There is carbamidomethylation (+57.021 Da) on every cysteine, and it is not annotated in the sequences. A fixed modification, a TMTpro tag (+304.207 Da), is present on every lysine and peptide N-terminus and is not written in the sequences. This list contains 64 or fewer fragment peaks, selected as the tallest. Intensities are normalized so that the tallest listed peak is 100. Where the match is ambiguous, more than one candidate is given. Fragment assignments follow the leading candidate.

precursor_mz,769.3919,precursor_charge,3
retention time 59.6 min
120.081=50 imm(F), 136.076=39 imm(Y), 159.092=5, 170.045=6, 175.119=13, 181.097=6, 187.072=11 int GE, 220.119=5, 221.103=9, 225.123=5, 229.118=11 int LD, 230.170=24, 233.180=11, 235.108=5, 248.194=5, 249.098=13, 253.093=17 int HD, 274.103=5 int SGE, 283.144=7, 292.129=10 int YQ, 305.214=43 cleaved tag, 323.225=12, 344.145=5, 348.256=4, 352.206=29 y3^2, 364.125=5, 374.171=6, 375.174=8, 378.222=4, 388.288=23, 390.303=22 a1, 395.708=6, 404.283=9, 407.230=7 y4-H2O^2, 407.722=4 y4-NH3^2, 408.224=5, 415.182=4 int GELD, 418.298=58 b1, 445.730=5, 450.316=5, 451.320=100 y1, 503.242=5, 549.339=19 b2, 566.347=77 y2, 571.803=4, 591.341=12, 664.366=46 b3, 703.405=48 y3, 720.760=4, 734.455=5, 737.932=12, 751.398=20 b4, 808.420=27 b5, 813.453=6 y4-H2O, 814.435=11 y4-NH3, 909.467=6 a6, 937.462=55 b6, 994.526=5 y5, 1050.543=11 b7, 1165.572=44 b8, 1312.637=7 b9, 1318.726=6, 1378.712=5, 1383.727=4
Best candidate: IMDSGELDFYQHDK [99%]
Modified residues: only the fixed ones
Chemical formula: C90[13C]14H158N20[15N]4O32S
Matched intensity: 75%
Bond coverage: 12 of 13
Protein: Glucocorticoid modulatory element-binding protein 2 (Gmeb2, O88873)
Organism: Rattus norvegicus
Precursor neutral mass: 2305.154 Da
Order not fixed by the main ion series: Y10-Q11

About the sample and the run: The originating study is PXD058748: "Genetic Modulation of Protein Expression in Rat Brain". Taxon: Rattus norvegicus. Sample details: material: whole brain. Peptides were produced with trypsin as the protease. The instrument in this experiment was Orbitrap Fusion; ions were fragmented by HCD.